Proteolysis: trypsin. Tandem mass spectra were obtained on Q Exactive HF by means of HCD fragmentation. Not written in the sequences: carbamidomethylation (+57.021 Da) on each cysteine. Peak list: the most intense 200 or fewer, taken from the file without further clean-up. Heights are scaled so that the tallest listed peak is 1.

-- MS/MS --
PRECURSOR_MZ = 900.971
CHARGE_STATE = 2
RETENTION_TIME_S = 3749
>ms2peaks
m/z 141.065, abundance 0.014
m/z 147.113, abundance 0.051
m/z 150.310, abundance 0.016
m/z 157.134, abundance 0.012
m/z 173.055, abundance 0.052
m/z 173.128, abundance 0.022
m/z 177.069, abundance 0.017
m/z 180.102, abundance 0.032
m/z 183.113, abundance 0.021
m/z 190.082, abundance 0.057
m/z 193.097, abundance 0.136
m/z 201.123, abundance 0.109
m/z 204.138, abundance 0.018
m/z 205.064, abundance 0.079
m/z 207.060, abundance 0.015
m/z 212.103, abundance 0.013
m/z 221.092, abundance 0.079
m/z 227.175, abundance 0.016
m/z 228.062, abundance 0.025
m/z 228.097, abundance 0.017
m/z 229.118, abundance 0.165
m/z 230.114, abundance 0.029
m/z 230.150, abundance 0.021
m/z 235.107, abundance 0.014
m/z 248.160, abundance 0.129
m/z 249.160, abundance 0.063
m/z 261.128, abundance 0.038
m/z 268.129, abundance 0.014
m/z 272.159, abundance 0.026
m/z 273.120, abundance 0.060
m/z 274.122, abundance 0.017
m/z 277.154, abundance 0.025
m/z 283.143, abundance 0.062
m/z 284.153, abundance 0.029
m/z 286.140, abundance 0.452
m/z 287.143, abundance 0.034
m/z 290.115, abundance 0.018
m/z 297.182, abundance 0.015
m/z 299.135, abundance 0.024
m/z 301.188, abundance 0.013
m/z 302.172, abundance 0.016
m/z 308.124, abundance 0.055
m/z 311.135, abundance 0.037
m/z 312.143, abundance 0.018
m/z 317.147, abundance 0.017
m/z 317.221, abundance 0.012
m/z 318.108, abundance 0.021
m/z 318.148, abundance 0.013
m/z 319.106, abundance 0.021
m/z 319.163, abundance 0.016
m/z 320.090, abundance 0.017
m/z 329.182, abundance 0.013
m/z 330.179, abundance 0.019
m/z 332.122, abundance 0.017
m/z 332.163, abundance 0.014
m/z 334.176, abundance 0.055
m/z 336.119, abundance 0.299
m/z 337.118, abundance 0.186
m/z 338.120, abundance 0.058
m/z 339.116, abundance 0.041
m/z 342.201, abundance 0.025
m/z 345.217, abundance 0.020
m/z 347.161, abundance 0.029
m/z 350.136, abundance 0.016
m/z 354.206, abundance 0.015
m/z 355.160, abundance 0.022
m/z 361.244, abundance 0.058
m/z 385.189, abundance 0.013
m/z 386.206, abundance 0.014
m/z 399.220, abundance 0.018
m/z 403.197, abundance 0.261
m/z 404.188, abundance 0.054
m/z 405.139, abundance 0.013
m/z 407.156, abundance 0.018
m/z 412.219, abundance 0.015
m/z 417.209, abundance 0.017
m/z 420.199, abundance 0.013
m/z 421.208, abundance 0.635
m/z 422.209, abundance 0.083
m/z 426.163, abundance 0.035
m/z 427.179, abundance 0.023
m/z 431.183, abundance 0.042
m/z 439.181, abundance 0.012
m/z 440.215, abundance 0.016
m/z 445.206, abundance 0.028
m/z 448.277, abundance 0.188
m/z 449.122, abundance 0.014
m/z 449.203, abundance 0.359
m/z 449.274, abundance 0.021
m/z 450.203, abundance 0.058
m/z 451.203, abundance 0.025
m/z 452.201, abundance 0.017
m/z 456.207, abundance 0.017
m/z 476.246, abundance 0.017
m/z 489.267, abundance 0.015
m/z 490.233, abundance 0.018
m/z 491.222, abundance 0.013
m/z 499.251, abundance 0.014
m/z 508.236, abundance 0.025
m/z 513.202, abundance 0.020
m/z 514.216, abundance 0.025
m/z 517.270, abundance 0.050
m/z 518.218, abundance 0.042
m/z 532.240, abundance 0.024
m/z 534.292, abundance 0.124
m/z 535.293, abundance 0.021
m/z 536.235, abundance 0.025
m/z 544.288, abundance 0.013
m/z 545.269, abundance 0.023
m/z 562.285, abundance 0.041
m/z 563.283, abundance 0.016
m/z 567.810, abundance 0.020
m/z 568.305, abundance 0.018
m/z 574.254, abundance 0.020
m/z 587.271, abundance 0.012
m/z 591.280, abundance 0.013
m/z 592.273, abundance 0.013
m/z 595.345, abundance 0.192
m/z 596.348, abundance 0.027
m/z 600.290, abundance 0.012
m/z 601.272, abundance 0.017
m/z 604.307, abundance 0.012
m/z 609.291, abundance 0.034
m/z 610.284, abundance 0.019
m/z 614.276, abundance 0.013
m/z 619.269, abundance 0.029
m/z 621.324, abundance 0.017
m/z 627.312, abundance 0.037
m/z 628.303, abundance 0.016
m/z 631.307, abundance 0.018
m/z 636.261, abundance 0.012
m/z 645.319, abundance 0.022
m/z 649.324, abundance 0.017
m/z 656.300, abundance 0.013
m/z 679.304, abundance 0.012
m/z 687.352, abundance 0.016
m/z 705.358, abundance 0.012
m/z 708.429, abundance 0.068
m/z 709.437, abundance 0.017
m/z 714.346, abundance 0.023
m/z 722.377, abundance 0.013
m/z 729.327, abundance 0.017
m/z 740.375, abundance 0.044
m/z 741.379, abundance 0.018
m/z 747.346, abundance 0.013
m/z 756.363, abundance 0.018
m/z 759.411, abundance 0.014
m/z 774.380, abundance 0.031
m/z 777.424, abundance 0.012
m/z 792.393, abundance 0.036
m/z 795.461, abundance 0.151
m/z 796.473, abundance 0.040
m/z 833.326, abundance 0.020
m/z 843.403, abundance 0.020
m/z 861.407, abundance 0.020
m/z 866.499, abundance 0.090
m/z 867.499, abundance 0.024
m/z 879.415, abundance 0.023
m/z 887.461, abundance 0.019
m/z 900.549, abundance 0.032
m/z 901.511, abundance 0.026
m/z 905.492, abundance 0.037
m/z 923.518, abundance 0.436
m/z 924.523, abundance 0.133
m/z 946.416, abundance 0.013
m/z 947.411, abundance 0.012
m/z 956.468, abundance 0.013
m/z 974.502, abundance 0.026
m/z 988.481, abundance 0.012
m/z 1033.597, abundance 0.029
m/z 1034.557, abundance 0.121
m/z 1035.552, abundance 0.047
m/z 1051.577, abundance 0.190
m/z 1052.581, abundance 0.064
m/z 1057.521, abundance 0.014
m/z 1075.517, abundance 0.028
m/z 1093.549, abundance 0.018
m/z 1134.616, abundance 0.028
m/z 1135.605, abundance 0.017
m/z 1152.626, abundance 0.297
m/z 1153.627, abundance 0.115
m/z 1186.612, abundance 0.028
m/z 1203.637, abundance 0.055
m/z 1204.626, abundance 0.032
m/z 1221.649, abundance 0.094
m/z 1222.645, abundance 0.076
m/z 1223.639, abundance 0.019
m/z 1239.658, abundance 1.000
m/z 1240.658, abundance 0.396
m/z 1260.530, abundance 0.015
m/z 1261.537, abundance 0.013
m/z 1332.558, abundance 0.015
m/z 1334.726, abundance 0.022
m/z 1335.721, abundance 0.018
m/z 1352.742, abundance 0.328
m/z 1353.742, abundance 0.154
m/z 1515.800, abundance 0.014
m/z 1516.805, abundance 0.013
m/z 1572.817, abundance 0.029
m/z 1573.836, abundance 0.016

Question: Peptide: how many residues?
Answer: Its length is 17 residues.

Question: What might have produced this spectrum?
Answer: LDGYISTQGASLFSLTK - very strong, 99%

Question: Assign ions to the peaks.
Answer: 147.113 [y1], 173.055 [int(DG)], 193.097 [int(GY-CO)], 201.123 [a2], 212.103 [int(TQ-H2O)], 221.092 [int(GY)], 229.118 [b2], 230.114 [int(TQ)], 230.150 [y2-H2O], 235.107 [int(FS)], 248.160 [y2], 249.160 [int(YI-CO)], 268.129 [b3-H2O], 272.159 [int(ASL)], 277.154 [int(YI)], 286.140 [b3], 287.143 [b3 iso1], 299.135 [int(STQ-H2O)], 302.172 [int(IST)], 317.147 [int(STQ)], 329.182 [int(GASL)], 334.176 [int(GYI)], 336.119 [int(DGY)], 361.244 [y3], 421.208 [a4], 422.209 [a4 iso1], 448.277 [y4], 449.203 [b4], 450.203 [b4 iso1], 451.203 [b4 iso2], 534.292 [a5], 535.293 [a5 iso1], 562.285 [b5], 567.810 [y11-H2O^2], 568.305 [y11-NH3^2], 595.345 [y5], 596.348 [y5 iso1], 621.324 [a6], 631.307 [b6-H2O], 649.324 [b6], 708.429 [y6], 709.437 [y6 iso1], 795.461 [y7], 866.499 [y8], 867.499 [y8 iso1], 923.518 [y9], 924.523 [y9 iso1], 988.481 [b10-H2O], 1034.557 [y10-NH3], 1035.552 [y10-NH3 iso1], 1051.577 [y10], 1052.581 [y10 iso1], 1134.616 [y11-H2O], 1135.605 [y11-NH3], 1152.626 [y11], 1153.627 [y11 iso1], 1221.649 [y12-H2O], 1222.645 [y12-H2O iso1], 1223.639 [y12-H2O iso2], 1239.658 [y12], 1240.658 [y12 iso1], 1334.726 [y13-H2O], 1335.721 [y13-H2O iso1], 1352.742 [y13], 1353.742 [y13 iso1], 1515.800 [y14], 1516.805 [y14 iso1], 1572.817 [y15]